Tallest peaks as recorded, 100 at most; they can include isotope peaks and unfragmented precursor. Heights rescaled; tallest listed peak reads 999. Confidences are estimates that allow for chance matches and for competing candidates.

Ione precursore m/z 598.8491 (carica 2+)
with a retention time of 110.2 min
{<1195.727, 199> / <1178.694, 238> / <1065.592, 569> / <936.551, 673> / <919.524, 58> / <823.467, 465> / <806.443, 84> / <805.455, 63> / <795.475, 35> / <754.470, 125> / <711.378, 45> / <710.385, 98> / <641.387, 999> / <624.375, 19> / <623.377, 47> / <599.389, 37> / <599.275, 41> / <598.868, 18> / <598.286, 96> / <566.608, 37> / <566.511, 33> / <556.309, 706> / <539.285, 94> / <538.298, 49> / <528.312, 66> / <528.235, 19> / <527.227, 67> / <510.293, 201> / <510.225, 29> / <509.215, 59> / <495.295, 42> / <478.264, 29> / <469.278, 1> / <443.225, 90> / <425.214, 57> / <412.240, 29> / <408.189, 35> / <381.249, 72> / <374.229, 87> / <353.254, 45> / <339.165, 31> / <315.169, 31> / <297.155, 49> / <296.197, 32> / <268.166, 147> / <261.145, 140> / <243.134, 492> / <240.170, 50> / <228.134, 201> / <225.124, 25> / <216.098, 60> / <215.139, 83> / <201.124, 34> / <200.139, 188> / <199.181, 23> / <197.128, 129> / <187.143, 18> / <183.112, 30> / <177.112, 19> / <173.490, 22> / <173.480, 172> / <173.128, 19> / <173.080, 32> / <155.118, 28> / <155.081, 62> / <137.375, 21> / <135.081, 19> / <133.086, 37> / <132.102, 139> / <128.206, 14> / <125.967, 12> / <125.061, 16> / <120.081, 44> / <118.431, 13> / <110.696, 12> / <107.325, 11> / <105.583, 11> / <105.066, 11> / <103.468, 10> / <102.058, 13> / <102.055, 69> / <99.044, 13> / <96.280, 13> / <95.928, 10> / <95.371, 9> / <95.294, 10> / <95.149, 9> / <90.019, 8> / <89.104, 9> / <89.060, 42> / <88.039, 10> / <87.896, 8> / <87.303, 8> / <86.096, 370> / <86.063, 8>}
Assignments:
* 132.102 = y1
* 261.145 = y2
* 374.229 = y3
* 641.387 = y6
* 754.470 = y7
* 228.134 = b2
* 315.169 = b3
* 443.225 = b4
* 556.309 = b5
* 710.385 = b7
* 823.467 = b8
* 936.551 = b9
* 1065.592 = b10
* 243.134 = y2-H2O
* 623.377 = y6-H2O
* 297.155 = b3-H2O
* 425.214 = b4-H2O
* 538.298 = b5-H2O
* 539.285 = b5-NH3
* 805.455 = b8-H2O
* 806.443 = b8-NH3
* 919.524 = b9-NH3
* 200.139 = a2
* 528.312 = a5
* 795.475 = a8
* 155.081 = internal-PG
* 173.128 = internal-LS-CO
* 183.112 = internal-LS-H2O
* 201.124 = internal-LS
* 216.098 = internal-SQ
* 268.166 = internal-LPG
* 381.249 = internal-LPGL
* 510.293 = internal-PGLLE
* 86.096 = imm L/I
* 102.055 = imm E
* 624.375 = y6-H2O M+1
Top candidate: NLSQLPGLLEL
Assignment confidence: 99%
Modifications: none | Theoretical neutral mass: 1195.6812 Da | Error: +2.0 ppm | Intensity explained: 76% | Cleavages seen: 8 of 10 | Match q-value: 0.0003 | Protein: AT-rich interactive domain-containing protein 1A (ARID1A, O14497) | Residues: 1705-1715 | Protein's organism: Homo sapiens

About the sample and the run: The sample originates from Homo sapiens. Sample conditions: run type: fraction series; strain: SK-N-MC expressing HLA-A*02:01; material: cells; health: Ewing sarcoma; treatment: untreated; extract: HLA class I peptides (bb7.2 immunoprecipitation); fraction: 5. Prep note: protease digestion skipped. Measurements were performed with Orbitrap Fusion as the instrument.